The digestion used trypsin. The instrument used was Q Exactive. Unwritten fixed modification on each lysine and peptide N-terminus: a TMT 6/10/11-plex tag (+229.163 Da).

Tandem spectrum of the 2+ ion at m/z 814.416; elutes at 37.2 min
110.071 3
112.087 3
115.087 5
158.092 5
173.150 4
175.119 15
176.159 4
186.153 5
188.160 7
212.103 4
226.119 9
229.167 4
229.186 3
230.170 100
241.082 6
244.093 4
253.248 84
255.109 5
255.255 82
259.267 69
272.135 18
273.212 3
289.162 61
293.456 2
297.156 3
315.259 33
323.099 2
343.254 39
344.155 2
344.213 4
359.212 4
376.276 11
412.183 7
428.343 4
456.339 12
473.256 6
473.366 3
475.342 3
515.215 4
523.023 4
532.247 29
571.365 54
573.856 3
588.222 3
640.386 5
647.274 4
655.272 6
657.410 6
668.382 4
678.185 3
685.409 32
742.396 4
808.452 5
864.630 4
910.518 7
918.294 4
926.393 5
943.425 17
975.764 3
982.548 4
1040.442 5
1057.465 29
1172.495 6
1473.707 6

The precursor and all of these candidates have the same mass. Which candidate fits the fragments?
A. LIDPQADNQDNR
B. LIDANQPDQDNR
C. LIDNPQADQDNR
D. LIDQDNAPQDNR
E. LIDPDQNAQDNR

Candidate C, LIDNPQADQDNR. Matched ions (b and y): 9 for A, 9 for B, 12 for C, 8 for D and 8 for E.

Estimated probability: 99%
What each peak is: y1 175.119, y2 289.162, y4 532.247, y5 647.274, y8 943.425, y9 1057.465, y10 1172.495, b1 343.254, b2 456.339, b3 571.365, b4 685.409, b6 910.518, y1-NH3 158.092, y2-NH3 272.135, y8-NH3 926.393, y9-NH3 1040.442, b4-NH3 668.382, a1 315.259, a2 428.343, a4 657.410, int. NP 212.103, int. PQ 226.119, int. DQ 244.093, int. PQA 297.156, int. PQAD 412.183, int. PQADQD 655.272, Imm-R-NH3 112.087, intact tag 230.170